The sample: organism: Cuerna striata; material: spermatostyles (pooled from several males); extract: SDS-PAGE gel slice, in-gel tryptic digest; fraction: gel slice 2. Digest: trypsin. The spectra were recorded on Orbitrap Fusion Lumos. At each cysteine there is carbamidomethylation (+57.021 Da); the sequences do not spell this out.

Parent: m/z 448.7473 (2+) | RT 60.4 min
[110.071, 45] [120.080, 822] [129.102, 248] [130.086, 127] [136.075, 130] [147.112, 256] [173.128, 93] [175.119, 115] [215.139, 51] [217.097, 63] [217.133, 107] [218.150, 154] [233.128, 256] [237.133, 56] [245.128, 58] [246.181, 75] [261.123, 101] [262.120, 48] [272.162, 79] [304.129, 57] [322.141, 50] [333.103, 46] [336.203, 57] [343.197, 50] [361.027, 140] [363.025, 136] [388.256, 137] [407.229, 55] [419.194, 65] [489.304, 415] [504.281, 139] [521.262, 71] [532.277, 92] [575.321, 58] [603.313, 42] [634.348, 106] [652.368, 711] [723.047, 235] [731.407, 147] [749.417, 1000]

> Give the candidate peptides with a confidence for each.
FPYTGLAK, probability 99%

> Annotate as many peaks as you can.
749.417,y7
120.080,imm(F)
652.368,y6
489.304,y5
147.112,y1
233.128,int(PY-CO)
129.102,y1-H2O
218.150,y2
731.407,y7-H2O
388.256,y4
136.075,imm(Y)
130.086,y1-NH3
217.133,a2
634.348,y6-H2O
261.123,int(PY)
532.277,int(PYTGL)
272.162,int(TGL)
419.194,int(PYTG)
245.128,b2
304.129,int(YTG-H2O)
322.141,int(YTG)
343.197,int(TGLA)
603.313,int(PYTGLA)

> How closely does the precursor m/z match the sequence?
From the calculated m/z, 448.7475, an error of -0.3 ppm follows.